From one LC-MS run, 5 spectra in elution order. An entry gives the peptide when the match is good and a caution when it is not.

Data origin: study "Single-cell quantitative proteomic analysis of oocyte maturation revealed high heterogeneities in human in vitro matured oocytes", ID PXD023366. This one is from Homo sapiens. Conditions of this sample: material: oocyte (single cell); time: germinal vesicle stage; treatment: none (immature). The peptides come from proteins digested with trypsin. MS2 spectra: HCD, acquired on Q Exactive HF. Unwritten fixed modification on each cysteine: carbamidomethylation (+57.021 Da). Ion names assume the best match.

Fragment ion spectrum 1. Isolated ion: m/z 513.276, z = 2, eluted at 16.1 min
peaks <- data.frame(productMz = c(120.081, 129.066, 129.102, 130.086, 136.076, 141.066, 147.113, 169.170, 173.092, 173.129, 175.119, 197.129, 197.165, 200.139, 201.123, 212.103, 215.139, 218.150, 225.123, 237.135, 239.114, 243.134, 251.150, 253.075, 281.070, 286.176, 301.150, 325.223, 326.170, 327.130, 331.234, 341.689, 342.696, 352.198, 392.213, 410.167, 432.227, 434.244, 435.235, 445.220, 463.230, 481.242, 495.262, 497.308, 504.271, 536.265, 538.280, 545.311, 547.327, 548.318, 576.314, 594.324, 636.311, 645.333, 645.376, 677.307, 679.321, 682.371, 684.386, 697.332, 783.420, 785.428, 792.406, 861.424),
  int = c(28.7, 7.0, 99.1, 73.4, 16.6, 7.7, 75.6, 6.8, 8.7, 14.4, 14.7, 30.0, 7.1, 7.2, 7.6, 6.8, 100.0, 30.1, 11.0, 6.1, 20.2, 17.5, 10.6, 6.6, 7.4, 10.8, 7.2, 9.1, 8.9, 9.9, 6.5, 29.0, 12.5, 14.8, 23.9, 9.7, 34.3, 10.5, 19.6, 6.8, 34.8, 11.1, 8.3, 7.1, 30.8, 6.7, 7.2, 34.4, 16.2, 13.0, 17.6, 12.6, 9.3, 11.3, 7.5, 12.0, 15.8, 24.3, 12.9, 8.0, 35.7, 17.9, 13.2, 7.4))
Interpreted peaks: 147.113 = y1; 218.150 = y2; 331.234 = y3; 200.139 = b2; 129.102 = y1-H2O; 130.086 = y1-NH3; 201.123 = y2-NH3; 677.307 = b6-H2O; 861.424 = b8-H2O; 504.271 = precursor-H2O^2
Candidate peptides:
1. KAHNEDLAK (low, 45%)
2. KSDFIPYR (very low, 10%)
The fragments do not clearly separate these candidates.

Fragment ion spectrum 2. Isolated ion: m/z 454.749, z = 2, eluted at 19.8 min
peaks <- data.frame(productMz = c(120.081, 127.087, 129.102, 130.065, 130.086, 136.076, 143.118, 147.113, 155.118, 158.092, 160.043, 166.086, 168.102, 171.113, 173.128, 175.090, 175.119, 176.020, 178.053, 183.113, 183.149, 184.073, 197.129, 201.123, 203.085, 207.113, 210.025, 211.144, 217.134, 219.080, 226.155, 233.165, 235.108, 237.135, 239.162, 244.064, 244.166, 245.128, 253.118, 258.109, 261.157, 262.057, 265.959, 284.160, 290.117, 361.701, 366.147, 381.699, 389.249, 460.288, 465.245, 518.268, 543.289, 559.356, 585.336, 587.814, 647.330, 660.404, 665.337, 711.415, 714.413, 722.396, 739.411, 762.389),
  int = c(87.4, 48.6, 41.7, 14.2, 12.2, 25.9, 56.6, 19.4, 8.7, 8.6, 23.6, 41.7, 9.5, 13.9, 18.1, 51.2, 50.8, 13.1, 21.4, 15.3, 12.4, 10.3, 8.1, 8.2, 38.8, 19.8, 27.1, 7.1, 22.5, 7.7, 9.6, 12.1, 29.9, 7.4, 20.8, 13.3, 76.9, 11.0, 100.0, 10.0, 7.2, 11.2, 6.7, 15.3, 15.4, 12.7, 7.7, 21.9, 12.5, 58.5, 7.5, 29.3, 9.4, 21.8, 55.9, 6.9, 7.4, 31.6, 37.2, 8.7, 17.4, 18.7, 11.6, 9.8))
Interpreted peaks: none made
Candidate peptides: no confident match

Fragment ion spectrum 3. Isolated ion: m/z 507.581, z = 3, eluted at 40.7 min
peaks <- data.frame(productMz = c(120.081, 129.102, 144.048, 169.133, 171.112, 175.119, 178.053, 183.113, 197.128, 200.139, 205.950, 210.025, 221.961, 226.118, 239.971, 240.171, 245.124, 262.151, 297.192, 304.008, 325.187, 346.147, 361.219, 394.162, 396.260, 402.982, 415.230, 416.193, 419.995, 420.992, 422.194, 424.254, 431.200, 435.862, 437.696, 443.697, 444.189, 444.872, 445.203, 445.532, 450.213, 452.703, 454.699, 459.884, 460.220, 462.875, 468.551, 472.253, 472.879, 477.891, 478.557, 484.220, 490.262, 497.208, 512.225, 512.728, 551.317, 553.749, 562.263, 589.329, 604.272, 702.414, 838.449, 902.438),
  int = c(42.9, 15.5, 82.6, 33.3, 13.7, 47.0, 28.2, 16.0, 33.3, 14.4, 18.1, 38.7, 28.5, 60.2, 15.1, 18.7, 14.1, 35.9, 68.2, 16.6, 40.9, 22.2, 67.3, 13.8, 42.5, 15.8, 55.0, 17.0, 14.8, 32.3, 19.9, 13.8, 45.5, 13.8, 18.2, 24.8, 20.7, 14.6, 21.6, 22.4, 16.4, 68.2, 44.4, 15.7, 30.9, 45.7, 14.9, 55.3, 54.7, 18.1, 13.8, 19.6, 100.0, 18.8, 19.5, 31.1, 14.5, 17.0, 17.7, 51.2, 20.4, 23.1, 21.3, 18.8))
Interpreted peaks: none made
Candidate peptides: no confident match

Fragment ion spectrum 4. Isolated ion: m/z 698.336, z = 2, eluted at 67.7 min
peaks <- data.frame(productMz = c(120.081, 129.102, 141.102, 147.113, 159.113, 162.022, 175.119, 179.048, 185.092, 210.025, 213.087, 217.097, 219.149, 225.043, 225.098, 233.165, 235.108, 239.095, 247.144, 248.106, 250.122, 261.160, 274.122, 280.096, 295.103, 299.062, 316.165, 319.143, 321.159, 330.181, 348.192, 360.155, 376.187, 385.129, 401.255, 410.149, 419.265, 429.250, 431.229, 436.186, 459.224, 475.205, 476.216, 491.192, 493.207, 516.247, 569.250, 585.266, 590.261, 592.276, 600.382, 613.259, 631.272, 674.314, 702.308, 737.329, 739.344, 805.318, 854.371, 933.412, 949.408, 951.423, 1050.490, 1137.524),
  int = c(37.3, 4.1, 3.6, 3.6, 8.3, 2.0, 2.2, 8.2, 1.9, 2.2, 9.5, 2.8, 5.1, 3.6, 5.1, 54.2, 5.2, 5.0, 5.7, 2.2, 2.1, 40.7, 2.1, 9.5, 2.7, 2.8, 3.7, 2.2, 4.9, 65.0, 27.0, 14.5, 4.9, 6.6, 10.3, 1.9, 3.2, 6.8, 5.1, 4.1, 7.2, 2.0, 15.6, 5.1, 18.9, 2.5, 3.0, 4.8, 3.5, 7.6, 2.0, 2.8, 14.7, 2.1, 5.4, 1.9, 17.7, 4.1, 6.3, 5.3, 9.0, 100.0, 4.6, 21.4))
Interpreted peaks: none made
Candidate peptides: none found

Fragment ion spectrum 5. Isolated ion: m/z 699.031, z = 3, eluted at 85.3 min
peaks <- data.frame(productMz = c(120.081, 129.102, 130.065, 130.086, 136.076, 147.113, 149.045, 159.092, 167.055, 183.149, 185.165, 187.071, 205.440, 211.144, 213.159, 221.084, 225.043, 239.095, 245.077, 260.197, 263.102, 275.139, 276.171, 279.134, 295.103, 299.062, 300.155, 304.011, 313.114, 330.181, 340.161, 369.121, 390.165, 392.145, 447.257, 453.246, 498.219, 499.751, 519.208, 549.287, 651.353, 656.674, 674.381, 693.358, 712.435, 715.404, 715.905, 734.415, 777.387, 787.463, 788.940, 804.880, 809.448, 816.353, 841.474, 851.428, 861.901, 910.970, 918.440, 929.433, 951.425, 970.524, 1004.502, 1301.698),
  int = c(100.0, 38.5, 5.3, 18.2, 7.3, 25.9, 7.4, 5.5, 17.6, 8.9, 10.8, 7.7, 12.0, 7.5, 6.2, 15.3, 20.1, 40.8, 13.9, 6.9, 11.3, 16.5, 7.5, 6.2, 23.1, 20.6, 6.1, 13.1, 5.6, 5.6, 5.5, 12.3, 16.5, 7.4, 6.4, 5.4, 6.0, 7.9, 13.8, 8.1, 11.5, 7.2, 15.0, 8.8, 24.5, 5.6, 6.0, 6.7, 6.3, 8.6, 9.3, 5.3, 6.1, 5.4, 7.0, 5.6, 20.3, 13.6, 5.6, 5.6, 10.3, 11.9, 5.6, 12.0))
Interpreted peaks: none made
Candidate peptides: not identified